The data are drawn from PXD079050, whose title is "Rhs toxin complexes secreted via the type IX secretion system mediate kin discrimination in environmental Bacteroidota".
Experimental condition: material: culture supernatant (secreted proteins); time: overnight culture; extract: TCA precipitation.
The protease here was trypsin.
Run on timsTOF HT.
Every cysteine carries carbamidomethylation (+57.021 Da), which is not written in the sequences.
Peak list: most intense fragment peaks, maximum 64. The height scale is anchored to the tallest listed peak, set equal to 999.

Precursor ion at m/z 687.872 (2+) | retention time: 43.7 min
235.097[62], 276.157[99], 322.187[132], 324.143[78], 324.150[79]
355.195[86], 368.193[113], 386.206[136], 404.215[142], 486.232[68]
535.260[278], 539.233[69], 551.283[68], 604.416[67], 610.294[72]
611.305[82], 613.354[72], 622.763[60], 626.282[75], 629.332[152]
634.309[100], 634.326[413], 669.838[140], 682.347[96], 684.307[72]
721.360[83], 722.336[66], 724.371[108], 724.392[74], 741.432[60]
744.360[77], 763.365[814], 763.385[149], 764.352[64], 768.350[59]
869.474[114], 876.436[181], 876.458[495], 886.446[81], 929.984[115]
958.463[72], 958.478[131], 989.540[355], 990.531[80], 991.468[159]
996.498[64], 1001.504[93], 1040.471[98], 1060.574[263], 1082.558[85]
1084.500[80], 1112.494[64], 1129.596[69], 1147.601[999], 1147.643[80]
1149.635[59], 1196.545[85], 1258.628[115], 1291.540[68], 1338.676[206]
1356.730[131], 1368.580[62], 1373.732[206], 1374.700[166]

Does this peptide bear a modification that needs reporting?
Nope.

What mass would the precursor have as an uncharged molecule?
Applying (m/z − 1.00728) × 2 yields 1373.729 Da.

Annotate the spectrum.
[(276.157, "y2"), (404.215, "y3"), (535.260, "y4"), (634.326, "y5"), (763.365, "y6"), (876.458, "y7"), (989.540, "y8"), (1060.574, "y9"), (1147.601, "y10"), (386.206, "b4"), (741.432, "b7"), (1129.596, "y10-H2O"), (1258.628, "y11-NH3"), (629.332, "y11-H2O++"), (368.193, "b4-H2O"), (724.392, "b7-NH3"), (1082.558, "b10-NH3")]

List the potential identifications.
{"VQSALLEVMQEK": 0.99}